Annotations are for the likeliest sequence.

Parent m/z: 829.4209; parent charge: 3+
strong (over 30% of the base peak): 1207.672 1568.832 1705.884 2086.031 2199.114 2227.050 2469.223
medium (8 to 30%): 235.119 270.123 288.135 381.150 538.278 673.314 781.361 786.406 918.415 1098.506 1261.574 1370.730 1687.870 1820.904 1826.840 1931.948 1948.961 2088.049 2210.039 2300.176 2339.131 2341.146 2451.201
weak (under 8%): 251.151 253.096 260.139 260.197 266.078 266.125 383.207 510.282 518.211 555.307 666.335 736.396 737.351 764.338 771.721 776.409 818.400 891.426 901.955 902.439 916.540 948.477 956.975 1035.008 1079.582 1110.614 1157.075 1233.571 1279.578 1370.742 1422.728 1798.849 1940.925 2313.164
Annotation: 260.197 -> y2 +IK | 916.540 -> y8 | 1110.614 -> y10 +GH | 1207.672 -> y11 +P | 1370.730 -> y12 +Y | 736.396 -> y13^2 +T | 1568.832 -> y14 +P | 1705.884 -> y15 +H | 1820.904 -> y16 +D | 1948.961 -> y17 +Q | 2086.031 -> y18 +H | 2199.114 -> y19 +I | 2300.176 -> y20 +T | 288.135 -> b2 +WT | 538.278 -> b4 +IH | 666.335 -> b5 +Q | 781.361 -> b6 +D | 918.415 -> b7 +H | 1279.578 -> b10 +PTY | 2227.050 -> b19 | 776.409 -> y14-17^2 | 1687.870 -> y15-18 | 901.955 -> y16-18^2 | 902.439 -> y16-17^2 | 1931.948 -> y17-17 | 1035.008 -> y18-17^2 | 270.123 -> b2-18 | 383.207 -> b3-18 | 764.338 -> b6-17 | 1098.506 -> b9-18 | 1261.574 -> b10-18 | 2210.039 -> b19-17 | 260.139 -> a2 | 510.282 -> a4 | 235.119 -> internal HP | 251.151 -> internal IH | 266.125 -> internal HQ | 381.150 -> internal HQD | 518.211 -> internal HQDH
Putative peptide: WTIHQDHPTYPGHARPFANIK
Confidence: 99%
Formula: C115H164N34O29
Calculated monoisotopic mass: 2485.2403 Da
Mass error: +0.2 ppm
Explained intensity: 76%
Order not shown by the fragments: G12-H13, A14-N19, I20-K21

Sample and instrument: Source organism: Nematostella vectensis. Proteins were cut into peptides with trypsin. The instrument in this experiment was Q Exactive. The software merged each recognised isotope cluster into one peak at charge 1.